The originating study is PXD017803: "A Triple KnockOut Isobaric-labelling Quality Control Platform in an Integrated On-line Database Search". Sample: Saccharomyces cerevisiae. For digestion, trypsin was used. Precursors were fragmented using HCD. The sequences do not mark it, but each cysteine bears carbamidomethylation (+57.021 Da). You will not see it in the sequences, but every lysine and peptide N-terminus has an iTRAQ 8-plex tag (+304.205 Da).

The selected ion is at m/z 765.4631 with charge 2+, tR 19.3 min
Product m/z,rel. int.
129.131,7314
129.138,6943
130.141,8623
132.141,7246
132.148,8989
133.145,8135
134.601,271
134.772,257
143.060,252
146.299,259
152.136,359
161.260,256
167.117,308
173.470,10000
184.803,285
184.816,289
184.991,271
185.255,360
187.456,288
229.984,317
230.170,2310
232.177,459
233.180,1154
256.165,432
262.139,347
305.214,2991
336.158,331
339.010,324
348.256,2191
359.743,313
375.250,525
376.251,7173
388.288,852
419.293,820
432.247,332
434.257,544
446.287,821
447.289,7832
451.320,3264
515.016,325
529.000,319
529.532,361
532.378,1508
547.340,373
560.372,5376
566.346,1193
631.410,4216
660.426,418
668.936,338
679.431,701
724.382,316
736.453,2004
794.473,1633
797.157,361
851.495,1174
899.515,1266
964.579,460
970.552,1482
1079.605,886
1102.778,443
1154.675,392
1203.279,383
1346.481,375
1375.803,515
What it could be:
1) AAIAYGLDK: secure
PTMs: only the fixed ones
Elemental formula: C56[13C]14H116N16[15N]2O19
Calculated mass: 1528.9075 Da
Error: +2.7 ppm
Explained intensity: 39%
Observed mass: 1528.912 Da
Order not shown by the fragments: none
Labelled peaks:
451.320  y1
566.346  y2
679.431  y3
736.453  y4
899.515  y5
970.552  y6
1154.675  y8
376.251  b1
447.289  b2
560.372  b3
631.410  b4
794.473  b5
851.495  b6
964.579  b7
1079.605  b8
348.256  a1
419.293  a2
532.378  a3
256.165  internal AIA
305.214  tag ion